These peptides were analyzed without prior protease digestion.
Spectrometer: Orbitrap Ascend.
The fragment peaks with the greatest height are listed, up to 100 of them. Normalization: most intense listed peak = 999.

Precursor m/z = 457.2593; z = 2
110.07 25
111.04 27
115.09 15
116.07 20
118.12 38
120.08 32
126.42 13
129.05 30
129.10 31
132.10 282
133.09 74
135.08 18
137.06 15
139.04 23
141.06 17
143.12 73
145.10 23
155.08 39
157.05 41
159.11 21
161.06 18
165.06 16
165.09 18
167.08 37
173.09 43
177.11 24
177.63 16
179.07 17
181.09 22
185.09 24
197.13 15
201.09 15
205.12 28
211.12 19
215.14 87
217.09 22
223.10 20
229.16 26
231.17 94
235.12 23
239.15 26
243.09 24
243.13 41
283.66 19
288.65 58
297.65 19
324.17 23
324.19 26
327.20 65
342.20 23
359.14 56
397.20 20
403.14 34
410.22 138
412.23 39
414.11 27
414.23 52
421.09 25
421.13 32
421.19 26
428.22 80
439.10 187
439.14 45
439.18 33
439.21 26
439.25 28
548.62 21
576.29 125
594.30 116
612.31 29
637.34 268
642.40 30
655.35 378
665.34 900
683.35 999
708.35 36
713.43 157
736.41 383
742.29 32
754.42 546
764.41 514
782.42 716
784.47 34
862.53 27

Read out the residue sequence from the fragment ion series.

For the precursor at m/z 457.2593 in charge state 2+, the neutral mass is 912.504 Da.

y-ion ladder, read starting at the C-terminus, from H2O plus a proton (19.018):
y1 132.10: +113.08 = L/I
y2 231.17: +99.07 = V
y(n) 642.40: +411.23 = a gap, not read here
y(n) 713.43: +71.03 = A
y(n) 784.47: +71.04 = A
Delta (MH+ - last y): 129.04 = E

b series read N-terminus first; origin at a proton (1.007):
b2 201.09: +200.08 = a gap (could be A + E, in either order)
b4 428.22: +227.13 = a gap (could be A + R, or L/I + N, or Q + V, in either order)
b6 612.31: +184.09 = a gap (could be P + S, in either order)
b7 683.35: +71.04 = A
b8 782.42: +99.07 = V
The last b ion falls 113.08 short of MH+ minus water, which corresponds to L/I

Across the two ladders, b 428.22 to the complement of y 642.40: 156.10 = R

That gives EAAR[gap 184.09]AVL; these steps do not settle the rest. Any L could be I.

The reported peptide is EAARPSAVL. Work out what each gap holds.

- PS: calculated 184.085, observed 184.09
The whole peptide comes to 912.503 Da, against 912.504 measured.

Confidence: 0.99
Fragment ions: b7 = 683.35, b7-H2O = 665.34, b8 = 782.42, a8 = 754.42, b8-H2O = 764.41, a7 = 655.35, y1 = 132.10, y7 = 713.43, b4-H2O = 410.22, b6-H2O = 594.30, y2 = 231.17, b4 = 428.22, a2 = 173.09, int. PS-H2O = 167.08, y8 = 784.47, y6 = 642.40, b6 = 612.31, int. PS = 185.09, b6-H2O++ = 297.65, b2 = 201.09